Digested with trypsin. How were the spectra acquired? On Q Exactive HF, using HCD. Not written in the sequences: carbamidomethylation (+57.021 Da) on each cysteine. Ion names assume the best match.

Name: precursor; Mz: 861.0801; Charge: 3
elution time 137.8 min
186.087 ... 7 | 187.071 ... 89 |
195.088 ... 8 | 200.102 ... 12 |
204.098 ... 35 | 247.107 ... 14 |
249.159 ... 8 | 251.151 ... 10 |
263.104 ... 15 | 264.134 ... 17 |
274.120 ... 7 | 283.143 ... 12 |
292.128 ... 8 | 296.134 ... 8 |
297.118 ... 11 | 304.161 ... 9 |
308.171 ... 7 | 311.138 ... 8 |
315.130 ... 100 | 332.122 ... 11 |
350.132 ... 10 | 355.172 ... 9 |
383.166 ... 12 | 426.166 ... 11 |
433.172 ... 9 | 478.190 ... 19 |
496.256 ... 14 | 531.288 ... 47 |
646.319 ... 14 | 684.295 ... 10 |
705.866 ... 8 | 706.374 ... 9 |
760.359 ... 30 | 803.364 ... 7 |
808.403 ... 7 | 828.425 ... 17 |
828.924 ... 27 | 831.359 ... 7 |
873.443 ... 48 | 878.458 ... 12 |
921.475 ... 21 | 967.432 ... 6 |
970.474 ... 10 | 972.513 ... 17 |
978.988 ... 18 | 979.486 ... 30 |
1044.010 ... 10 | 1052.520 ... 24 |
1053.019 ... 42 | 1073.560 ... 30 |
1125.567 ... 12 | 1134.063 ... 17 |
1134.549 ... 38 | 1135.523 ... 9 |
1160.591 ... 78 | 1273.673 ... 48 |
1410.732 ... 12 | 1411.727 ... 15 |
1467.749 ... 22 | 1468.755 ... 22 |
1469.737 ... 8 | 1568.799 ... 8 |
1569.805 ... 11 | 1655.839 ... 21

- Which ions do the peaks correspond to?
  y2 at 304.16, y4 at 531.29, y5 at 646.32, y6 at 760.36, y7 at 873.44, y8 at 972.51, y9 at 1073.56, y10 at 1160.59, y11 at 1273.67, y12 at 1410.73, y12^2+ at 705.87, y13 at 1467.75, y14 at 1568.80, y15 at 1655.84, y15^2+ at 828.43, y17^2+ at 921.48, y18^2+ at 978.99, y19^2+ at 1052.52, y20^2+ at 1134.06, b2 at 187.07, b3 at 315.13, b4 at 478.19, y18-17^2+ at 970.47, y19-17^2+ at 1044.01, b3-18 at 297.12, internal-GH at 195.09, internal-AQ at 200.10, internal-HL at 251.15, internal-FD at 263.10, internal-QY-28 at 264.13, internal-YF-28 at 283.14, internal-QY at 292.13, internal-TGH at 296.13, internal-GHL at 308.17, internal-YF at 311.14, internal-FDS-18 at 332.12, internal-FDS at 350.13, internal-STGH at 383.17, internal-YFD at 426.17, y12^2+ isotope at 706.37, y15^2+ isotope at 828.92, y18^2+ isotope at 979.49, y19^2+ isotope at 1053.02, y12 isotope at 1411.73, y13 isotope at 1468.76, y14 isotope at 1569.81

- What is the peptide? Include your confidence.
  DAQYFDSVSTGHLSTVLNDNLER [almost certain]